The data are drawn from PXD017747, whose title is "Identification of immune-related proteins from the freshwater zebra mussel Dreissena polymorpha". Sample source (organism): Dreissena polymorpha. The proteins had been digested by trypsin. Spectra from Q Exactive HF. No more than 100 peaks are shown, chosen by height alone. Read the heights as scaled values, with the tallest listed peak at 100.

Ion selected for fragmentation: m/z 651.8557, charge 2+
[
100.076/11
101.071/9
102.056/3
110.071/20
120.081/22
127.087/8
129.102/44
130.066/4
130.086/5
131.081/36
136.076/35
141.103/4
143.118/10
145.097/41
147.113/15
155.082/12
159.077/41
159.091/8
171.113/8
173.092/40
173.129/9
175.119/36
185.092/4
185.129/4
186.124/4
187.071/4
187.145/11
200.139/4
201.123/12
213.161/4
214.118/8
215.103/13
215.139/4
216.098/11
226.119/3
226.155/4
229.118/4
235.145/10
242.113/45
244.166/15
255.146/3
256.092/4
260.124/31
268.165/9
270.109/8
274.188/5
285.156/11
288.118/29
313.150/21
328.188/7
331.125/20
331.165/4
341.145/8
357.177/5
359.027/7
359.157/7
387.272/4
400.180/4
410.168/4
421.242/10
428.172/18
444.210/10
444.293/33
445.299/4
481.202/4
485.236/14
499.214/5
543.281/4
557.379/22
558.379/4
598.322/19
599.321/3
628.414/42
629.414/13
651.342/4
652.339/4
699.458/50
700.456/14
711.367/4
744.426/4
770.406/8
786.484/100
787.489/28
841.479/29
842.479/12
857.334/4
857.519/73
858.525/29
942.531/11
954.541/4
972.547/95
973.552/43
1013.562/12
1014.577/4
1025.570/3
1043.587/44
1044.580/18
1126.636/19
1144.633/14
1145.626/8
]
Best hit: SATADASAALGLVR
Reliability: confident, 99%
Modified residues: none
Molecular formula: C54H95N17O20
Calculated mass: 1301.6939 Da
Bond coverage: 12 of 13
Protein: Uncharacterized protein (DPMN_184266, A0A9D4I679)
Protein positions: 360-373
Neutral mass: 1301.697 Da
Matched peaks:
y1 175.119
y2 274.188
y3 387.272
y4 444.293
y5 557.379
y6 628.414
y7 699.458
y8 786.484
y9 857.519
y10 972.547
y11 1043.587
y12 1144.633
b2 159.077
b3 260.124
b4 331.165
y10-H2O 954.541
y11-H2O 1025.570
b3-H2O 242.113
b4-H2O 313.150
b6-H2O 499.214
a2 131.081
internal LG-CO 143.118
internal AT-CO 145.097
internal AT-H2O 155.082
internal LG 171.113
internal AT 173.092
internal AL 185.129
internal AD 187.071
internal LV 213.161
internal TAD-H2O 270.109
internal TAD 288.118
internal ATAD 359.157
y4 M+1 445.299
y5 M+1 558.379
y6 M+1 629.414
y7 M+1 700.456
y8 M+1 787.489
y9 M+1 858.525
y10 M+1 973.552